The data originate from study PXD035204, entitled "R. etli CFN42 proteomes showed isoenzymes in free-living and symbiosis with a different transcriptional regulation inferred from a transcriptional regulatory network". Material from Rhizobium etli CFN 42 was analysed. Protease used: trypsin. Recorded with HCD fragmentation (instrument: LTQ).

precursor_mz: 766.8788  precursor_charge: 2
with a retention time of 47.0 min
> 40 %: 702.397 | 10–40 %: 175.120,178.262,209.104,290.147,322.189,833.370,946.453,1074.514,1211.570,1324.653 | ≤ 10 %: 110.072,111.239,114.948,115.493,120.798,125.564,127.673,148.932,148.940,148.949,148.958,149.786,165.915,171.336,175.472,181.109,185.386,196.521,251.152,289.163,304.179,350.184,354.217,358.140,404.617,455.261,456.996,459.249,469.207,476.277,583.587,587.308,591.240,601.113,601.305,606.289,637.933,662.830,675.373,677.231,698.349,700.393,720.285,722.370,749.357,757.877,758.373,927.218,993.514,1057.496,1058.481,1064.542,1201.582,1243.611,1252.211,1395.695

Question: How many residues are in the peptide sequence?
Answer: The peptide has 13 residues.

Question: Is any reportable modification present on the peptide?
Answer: No modifications to list.

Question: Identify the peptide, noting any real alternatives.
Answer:
#1 HAIHQILEGEDDR (firm)

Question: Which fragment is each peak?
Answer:
110.072  imm(H)
175.120  y1
181.109  a2
209.104  b2
251.152  internal IH
290.147  y2
304.179  b3-H2O
322.189  b3
459.249  b4
587.308  b5
591.240  y5
606.289  y10²⁺
662.830  y11²⁺
698.349  y12²⁺
700.393  b6
720.285  y6
757.877  parent-H2O²⁺
758.373  parent-NH3²⁺
833.370  y7
946.453  y8
1074.514  y9
1211.570  y10
1243.611  b11
1324.653  y11
1395.695  y12

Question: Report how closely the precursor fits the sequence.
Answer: Expected m/z 766.8762; deviation +3.3 ppm.

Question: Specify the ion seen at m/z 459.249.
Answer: The peak at m/z 459.249 comes from b4, that is, the first 4 residues (HAIH), charge 1+.